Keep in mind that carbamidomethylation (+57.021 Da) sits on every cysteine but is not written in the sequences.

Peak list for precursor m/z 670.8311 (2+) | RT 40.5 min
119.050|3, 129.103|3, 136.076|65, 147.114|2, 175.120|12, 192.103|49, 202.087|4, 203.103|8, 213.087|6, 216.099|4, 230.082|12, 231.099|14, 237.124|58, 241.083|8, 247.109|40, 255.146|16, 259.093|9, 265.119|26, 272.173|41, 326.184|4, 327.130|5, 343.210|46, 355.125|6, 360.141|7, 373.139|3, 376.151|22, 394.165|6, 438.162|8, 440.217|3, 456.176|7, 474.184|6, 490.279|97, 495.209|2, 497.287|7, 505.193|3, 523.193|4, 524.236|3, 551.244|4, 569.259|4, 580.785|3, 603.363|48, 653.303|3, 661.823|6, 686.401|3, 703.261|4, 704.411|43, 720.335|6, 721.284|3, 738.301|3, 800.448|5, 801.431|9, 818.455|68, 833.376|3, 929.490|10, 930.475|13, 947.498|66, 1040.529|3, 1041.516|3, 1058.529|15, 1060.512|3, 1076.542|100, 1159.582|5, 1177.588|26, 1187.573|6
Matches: {"YTEENTIFAPR": "confident, 99%"}
Mods: none; Calculated mass: 1339.6408 Da; Precursor mass error: +5.1 ppm; Bonds covered: 10 of 10; Species: Homo sapiens; Precursor neutral mass: 1339.648 Da; Order not shown by the fragments: none
Fragment assignments: y(9)+ 1076.542, y(4)+ 490.279, y(7)+ 818.455, y(8)+ 947.498, Imm-Y 136.076, a(2)+ 237.124, y(5)+ 603.363, y(3)+ 343.210, y(6)+ 704.411, y(2)+ 272.173, b(2)-H2O+ 247.109, b(2)+ 265.119, y(10)+ 1177.588, b(3)-H2O+ 376.151, y(2)-NH3+ 255.146, y(9)-H2O+ 1058.529, int(TE) 231.099, y(8)-NH3+ 930.475, y(1)+ 175.120, y(8)-H2O+ 929.490, y(7)-NH3+ 801.431, int(EE) 259.093, int(EE-H2O) 241.083, int(TE-CO) 203.103, int(TEE) 360.141, b(3)+ 394.165, int(TE-H2O) 213.087, int(EEN-H2O) 355.125, p-H2O++ 661.823, int(TEEN) 474.184, y(7)-H2O+ 800.448, y(10)-H2O+ 1159.582, int(NT) 216.099, y(3)-NH3+ 326.184, int(EEN) 373.139, y(6)-H2O+ 686.401, y(10)-NH3++ 580.785, b(4)-H2O+ 505.193, b(7)-H2O+ 833.376, b(6)+ 738.301

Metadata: The sample was sourced from Homo sapiens. MS/MS fragmentation: HCD.